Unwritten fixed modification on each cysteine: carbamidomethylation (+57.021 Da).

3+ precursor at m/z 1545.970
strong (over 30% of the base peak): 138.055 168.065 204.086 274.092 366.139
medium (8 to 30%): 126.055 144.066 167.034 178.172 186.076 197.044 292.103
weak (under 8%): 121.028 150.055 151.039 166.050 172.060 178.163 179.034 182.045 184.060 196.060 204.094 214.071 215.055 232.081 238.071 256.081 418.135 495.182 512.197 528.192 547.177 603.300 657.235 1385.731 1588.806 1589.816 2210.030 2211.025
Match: no peptide assigned

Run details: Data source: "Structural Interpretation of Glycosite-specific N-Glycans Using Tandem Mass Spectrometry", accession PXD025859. The sample: organism: Mus musculus; material: brain; treatment: untreated; extract: C18 desalting, MAX then HILIC glycopeptide enrichment. Proteins were proteolysed with trypsin. The spectra come from Orbitrap Fusion Lumos, and fragmentation was by HCD.